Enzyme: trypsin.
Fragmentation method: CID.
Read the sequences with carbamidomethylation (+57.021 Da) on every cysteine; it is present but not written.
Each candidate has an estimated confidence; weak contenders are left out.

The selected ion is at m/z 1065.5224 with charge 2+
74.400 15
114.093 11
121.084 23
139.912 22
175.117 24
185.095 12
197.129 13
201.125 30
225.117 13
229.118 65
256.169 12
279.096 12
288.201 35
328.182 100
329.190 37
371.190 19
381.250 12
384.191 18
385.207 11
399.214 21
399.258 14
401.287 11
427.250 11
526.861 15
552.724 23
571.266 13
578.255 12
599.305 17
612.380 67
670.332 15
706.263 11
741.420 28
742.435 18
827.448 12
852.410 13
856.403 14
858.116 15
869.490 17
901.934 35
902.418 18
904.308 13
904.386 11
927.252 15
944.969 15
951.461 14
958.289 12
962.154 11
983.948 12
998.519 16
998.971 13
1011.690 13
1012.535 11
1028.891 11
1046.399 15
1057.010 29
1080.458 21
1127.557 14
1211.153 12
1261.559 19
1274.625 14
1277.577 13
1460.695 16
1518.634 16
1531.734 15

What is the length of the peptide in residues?
Residues: 19.

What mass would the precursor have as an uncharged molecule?
2129.030 Da, i.e. (m/z − 1.00728) × 2.

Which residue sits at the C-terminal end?
Residue: arginine (R).

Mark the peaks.
328.182 is b3; 612.380 is y5; 229.118 is b2; 901.934 is y16^2; 288.201 is y2; 201.125 is a2; 1057.010 is precursor-NH3^2; 741.420 is y6; 175.117 is y1; 1261.559 is b12; 371.190 is internal VVGD; 599.305 is b6; 869.490 is y7; 998.519 is y8; 1518.634 is b14; 1460.695 is y12; 1531.734 is y13; 670.332 is b7; 951.461 is y17^2; 399.258 is a4; 1127.557 is y9; 856.403 is b9; 1274.625 is y10; 852.410 is y15^2; 401.287 is y3; 427.250 is b4; 385.207 is internal EVVG

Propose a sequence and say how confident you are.
VEVVGDAGEFEEQEPNILR 99%

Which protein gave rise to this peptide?
DNA-directed RNA polymerase subunit Rpo3 (rpoD, I3R8A6), residues 157 to 175.